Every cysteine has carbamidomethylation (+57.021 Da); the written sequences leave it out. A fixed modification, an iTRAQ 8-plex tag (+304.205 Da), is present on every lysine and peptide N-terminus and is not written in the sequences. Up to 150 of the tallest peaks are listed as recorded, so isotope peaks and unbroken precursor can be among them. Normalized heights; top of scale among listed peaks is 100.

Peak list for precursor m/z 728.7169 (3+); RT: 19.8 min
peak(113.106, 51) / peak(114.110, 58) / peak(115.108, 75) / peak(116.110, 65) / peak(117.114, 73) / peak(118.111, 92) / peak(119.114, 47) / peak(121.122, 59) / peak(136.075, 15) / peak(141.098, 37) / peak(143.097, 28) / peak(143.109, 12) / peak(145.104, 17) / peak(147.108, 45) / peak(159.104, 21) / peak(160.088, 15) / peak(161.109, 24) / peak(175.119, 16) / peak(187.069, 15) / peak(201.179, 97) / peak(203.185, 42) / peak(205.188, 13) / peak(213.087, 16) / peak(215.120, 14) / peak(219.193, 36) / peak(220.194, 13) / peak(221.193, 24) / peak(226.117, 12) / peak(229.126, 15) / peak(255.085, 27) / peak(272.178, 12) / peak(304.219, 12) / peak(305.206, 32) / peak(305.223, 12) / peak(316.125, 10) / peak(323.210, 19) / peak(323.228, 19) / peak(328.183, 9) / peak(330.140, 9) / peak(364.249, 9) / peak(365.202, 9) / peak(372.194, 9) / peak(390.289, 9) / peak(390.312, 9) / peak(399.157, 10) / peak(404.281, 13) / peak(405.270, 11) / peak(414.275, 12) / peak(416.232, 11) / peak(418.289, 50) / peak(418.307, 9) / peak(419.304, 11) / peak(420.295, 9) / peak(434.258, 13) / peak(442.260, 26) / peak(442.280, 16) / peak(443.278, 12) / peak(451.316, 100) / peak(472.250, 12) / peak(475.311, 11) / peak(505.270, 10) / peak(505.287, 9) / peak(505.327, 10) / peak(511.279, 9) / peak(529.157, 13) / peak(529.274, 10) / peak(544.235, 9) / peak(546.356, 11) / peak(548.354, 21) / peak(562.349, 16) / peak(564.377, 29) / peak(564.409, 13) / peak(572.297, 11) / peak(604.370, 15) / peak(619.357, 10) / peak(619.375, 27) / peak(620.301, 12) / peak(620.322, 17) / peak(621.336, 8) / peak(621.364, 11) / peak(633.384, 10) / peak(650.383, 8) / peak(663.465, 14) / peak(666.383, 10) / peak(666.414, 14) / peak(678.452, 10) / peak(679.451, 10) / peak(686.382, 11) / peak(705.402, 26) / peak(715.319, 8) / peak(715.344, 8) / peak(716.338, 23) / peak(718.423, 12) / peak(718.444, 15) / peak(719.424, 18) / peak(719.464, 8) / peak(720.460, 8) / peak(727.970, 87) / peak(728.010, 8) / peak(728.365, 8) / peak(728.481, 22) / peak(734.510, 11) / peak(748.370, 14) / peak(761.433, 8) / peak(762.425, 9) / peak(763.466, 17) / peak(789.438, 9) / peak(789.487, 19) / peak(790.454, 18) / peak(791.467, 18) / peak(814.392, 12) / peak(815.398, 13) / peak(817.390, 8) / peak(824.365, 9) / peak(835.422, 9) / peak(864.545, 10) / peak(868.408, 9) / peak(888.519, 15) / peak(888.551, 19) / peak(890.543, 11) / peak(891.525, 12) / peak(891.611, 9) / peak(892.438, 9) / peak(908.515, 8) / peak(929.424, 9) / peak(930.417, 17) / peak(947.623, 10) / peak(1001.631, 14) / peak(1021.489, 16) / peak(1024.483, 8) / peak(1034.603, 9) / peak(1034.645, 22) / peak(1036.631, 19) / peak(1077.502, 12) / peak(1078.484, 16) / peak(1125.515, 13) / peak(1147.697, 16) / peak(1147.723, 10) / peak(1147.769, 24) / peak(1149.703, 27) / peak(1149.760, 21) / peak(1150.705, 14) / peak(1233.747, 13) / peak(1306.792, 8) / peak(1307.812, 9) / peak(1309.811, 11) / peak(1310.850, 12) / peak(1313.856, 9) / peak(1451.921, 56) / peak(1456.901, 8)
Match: EADQSGEGIESVINK (high)
Modified residues: only the fixed ones
Elemental formula: C78[13C]14H154N24[15N]2O34
Theoretical neutral mass: 2183.1531 Da
Precursor error: -11.1 ppm
Bonds covered: 11 of 14
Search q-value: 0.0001
Annotated peaks:
  451.32 y1
  678.45 y3
  864.55 y5
  434.26 b1
  505.29 b2
  620.32 b3
  748.37 b4
  835.42 b5
  892.44 b6
  1021.49 b7
  1078.48 b8
  666.38 y10-H2O²⁺
  817.39 b5-H2O
  113.11 reporter
  114.11 reporter
  115.11 reporter
  116.11 reporter
  117.11 reporter
  118.11 reporter
  119.11 reporter
  121.12 reporter

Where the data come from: Origin (species): Arachis hypogaea. The sample: run type: fraction series; material: shell; extract: high-pH reversed-phase peptide fraction; itraq channels: mixed treatment conditions. Proteolysis: trypsin. Spectra were acquired on TripleTOF 5600.